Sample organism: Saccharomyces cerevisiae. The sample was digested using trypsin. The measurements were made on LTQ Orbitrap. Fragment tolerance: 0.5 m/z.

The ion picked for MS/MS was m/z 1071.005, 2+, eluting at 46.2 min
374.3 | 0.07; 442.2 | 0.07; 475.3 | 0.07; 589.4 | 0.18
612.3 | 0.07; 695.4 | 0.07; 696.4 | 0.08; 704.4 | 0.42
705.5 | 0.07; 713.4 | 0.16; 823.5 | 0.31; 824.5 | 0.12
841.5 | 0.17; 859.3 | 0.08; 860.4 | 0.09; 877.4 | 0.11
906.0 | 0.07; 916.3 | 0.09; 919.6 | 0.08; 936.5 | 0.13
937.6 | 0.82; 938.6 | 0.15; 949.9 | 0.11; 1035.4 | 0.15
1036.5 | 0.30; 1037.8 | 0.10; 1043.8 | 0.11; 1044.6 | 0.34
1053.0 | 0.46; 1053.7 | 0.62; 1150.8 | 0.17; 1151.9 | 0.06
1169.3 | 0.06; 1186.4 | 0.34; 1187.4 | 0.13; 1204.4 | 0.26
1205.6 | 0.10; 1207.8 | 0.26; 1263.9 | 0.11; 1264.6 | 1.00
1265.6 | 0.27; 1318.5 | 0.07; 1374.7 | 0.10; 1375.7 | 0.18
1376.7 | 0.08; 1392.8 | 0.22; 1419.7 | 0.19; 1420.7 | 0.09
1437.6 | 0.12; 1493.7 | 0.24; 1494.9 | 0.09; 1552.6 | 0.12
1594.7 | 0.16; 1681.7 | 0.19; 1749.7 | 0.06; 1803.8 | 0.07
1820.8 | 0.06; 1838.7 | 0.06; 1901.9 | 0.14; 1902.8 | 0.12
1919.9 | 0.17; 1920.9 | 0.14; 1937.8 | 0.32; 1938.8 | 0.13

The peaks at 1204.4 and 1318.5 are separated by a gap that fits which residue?
The peaks are 114.1 apart, matching asparagine (N) with residue mass 114.0.

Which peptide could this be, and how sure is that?
ENSESTTQGGNVNLDNTAVGK[Label:13C(6)]
Probability: 0.99

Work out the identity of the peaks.
1264.6 → y13
937.6 → y9
1186.4 → b12-H2O
823.5 → y8
1036.5 → y10
1265.6 → y13 M+1
1207.8 → y12
1204.4 → b12
1493.7 → y15
1392.8 → y14
1681.7 → y17
1375.7 → y14-NH3
841.5 → y17^2
1150.8 → y11
1594.7 → y16
938.6 → y9 M+1
1187.4 → b12-H2O M+1
824.5 → y8 M+1
877.4 → b8
949.9 → y19^2
1374.7 → y14-H2O
1205.6 → b12 M+1
860.4 → b8-NH3
1494.9 → y15 M+1
916.3 → b9-H2O
859.3 → b8-H2O
919.6 → y9-H2O
1376.7 → y14-NH3 M+1
906.0 → y18^2
442.2 → b4-H2O
1318.5 → b13
1151.9 → y11 M+1